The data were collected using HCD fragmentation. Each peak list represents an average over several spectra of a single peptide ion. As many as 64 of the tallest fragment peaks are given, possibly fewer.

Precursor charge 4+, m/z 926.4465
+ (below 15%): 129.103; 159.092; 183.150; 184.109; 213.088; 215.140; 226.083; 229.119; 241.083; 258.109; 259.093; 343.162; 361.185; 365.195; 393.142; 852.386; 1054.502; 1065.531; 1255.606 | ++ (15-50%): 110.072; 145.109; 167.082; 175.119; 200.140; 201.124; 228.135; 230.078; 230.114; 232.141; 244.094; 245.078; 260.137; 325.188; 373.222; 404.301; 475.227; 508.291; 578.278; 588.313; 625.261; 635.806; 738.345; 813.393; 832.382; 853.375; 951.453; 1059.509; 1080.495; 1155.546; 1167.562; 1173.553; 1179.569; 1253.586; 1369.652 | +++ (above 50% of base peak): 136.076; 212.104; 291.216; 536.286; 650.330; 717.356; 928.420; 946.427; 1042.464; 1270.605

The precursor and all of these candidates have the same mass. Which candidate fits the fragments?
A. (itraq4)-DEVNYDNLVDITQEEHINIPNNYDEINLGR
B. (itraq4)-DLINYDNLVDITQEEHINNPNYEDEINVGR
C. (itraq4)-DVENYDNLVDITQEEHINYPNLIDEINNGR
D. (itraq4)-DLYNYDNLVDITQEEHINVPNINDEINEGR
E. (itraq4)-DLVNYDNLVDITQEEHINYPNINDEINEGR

D, peptide (itraq4)-DLYNYDNLVDITQEEHINVPNINDEINEGR. Matched b and y ions: 3 for A, 4 for B, 3 for C, 22 for D and 14 for E.

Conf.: very high, 99%
Matched peaks:
- Imm-H, 110.072
- Imm-Y, 136.076
- cleaved tag, 145.109
- y1, 175.119
- int PN-28, 184.109
- int NL-28, 200.140
- int DI-28, 201.124
- int PN, 212.104
- int IT, 215.140
- int NE-18, 226.083
- int NL, 228.135
- int DI, 229.119
- int DN, 230.078
- int TQ, 230.114
- y2, 232.141
- int EE-18, 241.083
- int NE, 244.094
- int DE, 245.078
- int QE, 258.109
- int EE, 259.093
- b1, 260.137
- int PNI, 325.188
- int DNL, 343.162
- y3, 361.185
- int HIN, 365.195
- b2, 373.222
- int NYD, 393.142
- y4, 475.227
- a3, 508.291
- b3, 536.286
- y10-18^2, 578.278
- y5, 588.313
- y11^2, 635.806
- b4, 650.330
- y6, 717.356
- b5, 813.393
- y7, 832.382
- b6, 928.420
- y8, 946.427
- b7, 1042.464
- y9, 1059.509
- b8, 1155.546
- b18^2, 1167.562
- y10, 1173.553
- y11-17, 1253.586
- y11, 1270.605
- b10, 1369.652